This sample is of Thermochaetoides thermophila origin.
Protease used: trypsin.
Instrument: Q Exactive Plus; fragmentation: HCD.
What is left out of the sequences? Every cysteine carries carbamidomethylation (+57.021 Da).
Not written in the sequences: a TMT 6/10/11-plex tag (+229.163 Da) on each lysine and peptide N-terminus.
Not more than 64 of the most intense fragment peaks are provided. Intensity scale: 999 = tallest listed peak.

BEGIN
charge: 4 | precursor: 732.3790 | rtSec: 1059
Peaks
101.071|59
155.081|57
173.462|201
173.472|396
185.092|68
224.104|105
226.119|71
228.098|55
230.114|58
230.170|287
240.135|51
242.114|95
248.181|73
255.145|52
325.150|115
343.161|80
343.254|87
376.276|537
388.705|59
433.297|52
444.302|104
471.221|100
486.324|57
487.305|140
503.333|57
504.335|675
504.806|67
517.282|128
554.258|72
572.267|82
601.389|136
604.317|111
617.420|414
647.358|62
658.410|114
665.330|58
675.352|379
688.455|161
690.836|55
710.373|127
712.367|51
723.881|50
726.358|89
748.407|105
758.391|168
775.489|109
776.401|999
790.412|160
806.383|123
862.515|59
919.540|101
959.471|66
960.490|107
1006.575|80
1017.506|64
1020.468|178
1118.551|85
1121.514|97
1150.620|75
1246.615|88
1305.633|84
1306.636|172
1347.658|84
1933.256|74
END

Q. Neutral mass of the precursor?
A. It is 2925.487 Da, since (m/z − 1.00728) × 4 gives that value.

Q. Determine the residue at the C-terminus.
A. Lysine (K).

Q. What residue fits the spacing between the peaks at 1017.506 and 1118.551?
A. The residue mass of threonine (T) is 101.048, which matches the gap of 101.045.

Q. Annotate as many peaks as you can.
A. 376.28 y1 | 504.34 y2 | 617.42 y3 | 688.46 y4 | 775.49 y5 | 862.52 y6 | 919.54 y7 | 1006.58 y8 | 1150.62 y10 | 790.41 y15++ | 517.28 b3 | 604.32 b4 | 675.35 b5 | 776.40 b6 | 960.49 b8 | 1017.51 b9 | 1118.55 b10 | 1246.62 b11 | 1347.66 b12 | 486.32 y2-H2O | 487.31 y2-NH3 | 758.39 b6-H2O | 647.36 a5 | 748.41 a6 | 185.09 internal PS | 224.10 internal PSG-H2O | 230.11 internal TQ | 242.11 internal PSG | 343.16 internal TPSG | 471.22 internal PSGTQ | 572.27 internal PSGTQT | 101.07 immonium Q | 230.17 tag ion

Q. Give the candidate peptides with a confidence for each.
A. ATDSATPSGTQTPSGSTGSSGSSALQK
Estimated confidence: good

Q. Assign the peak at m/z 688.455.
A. At m/z 688.455: y4, corresponding to the last 4 residues (ALQK), charge 1+.